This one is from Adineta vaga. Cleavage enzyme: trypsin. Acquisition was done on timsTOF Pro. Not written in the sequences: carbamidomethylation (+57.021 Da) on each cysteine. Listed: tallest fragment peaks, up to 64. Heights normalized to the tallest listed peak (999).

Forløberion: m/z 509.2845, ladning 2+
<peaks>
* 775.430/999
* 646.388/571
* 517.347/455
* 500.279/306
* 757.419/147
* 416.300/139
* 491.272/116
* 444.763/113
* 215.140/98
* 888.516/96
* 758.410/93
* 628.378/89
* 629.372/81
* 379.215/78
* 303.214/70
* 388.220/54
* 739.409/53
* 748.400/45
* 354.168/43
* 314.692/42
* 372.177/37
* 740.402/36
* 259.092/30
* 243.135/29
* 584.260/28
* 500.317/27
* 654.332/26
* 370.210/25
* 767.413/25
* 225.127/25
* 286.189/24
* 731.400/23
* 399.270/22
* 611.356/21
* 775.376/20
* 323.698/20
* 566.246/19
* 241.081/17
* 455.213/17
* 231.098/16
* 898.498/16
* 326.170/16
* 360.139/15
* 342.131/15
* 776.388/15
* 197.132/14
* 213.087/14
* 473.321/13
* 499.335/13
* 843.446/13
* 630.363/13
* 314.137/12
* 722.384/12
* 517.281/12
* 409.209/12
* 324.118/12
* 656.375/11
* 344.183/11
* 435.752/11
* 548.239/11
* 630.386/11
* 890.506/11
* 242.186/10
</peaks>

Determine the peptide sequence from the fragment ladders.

The 2+ precursor at m/z 509.2845 corresponds to a neutral mass of 1016.554 Da.

y fragments, read from the C-terminus, starting with one water and one proton (19.018):
y2 303.214: +284.196 = a gap consistent with K + R
y3 416.300: +113.086 = L/I
y4 517.347: +101.047 = T
y5 646.388: +129.041 = E
y6 775.430: +129.042 = E
y7 888.516: +113.086 = L/I
From the end of the y ladder to the whole peptide (MH+): 129.05 = E

The b series is read from the N-terminus and starts from a proton (1.007):
b2 243.135: +242.128 = a gap consistent with E + L/I, or K + N
b3 372.177: +129.042 = E
b ion 843.446: +471.269 = unidentified residues
Final b -> MH+ less water: 156.11 = R

Joining the ladders at b 843.446 and y 303.214: 128.09 = K

Match: ELEETLKR, calculated mass 1016.550 Da. The ladders do not distinguish L from I.

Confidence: 99%
Peaks accounted for:
y2: 303.214
y3: 416.300
y4: 517.347
y5: 646.388
y5^2: 323.698
y6: 775.430
y6^2: 388.220
y7: 888.516
y7^2: 444.763
b2: 243.135
b3: 372.177
b7: 843.446
y2-17: 286.189
y3-17: 399.270
y4-18: 499.335
y4-17: 500.317
y5-18: 628.378
y5-18^2: 314.692
y6-18: 757.419
y6-17: 758.410
y6-18^2: 379.215
y7-18^2: 435.752
b2-18: 225.127
b3-18: 354.168
b5-18: 584.260
a2: 215.140
a3: 344.183
p-18^2: 500.279
int. ET-18: 213.087
int. ET: 231.098
int. EE-18: 241.081
int. LK: 242.186
int. EE: 259.092
int. EET-18: 342.131
int. EET: 360.139